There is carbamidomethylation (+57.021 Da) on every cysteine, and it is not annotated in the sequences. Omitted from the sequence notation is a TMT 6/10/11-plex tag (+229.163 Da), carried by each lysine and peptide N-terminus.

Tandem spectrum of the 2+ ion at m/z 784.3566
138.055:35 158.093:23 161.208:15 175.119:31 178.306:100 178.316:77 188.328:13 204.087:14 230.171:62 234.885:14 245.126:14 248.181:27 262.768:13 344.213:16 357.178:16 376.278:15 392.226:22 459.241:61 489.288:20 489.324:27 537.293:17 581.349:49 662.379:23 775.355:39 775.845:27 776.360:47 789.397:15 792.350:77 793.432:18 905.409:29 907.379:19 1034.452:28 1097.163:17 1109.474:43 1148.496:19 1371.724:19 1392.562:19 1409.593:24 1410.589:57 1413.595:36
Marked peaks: y1 at 175.119, y7 at 792.350, y8 at 907.379, y10 at 1109.474, b1 at 344.213, b2 at 459.241, b5 at 776.360, b6 at 905.409, b7 at 1034.452, b8 at 1148.496, y1-NH3 at 158.093, y2-NH3 at 245.126, parent-H2O++ at 775.355, parent-NH3++ at 775.845, tag ion at 230.171
Putative peptide: NDTTDEENASSR, almost certain
Chemical formula: C57[13C]4H99N18[15N]O29
Explained intensity: 43%
Bonds covered: 8 of 11
Measured neutral mass: 1566.699 Da

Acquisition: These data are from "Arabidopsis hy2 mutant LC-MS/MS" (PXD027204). The sample was taken from Arabidopsis thaliana. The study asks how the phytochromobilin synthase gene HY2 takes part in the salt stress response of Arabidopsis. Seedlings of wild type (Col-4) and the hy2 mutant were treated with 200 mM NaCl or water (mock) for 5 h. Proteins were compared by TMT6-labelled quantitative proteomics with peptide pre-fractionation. The sample: strain: Col-4; material: seedlings; genotype: wild type; medium: half-strength Murashige and Skoog, 1% sucrose, agar; fraction: 5. Proteolysis was carried out with trypsin. Fragmentation: HCD; instrument: Orbitrap Fusion Lumos.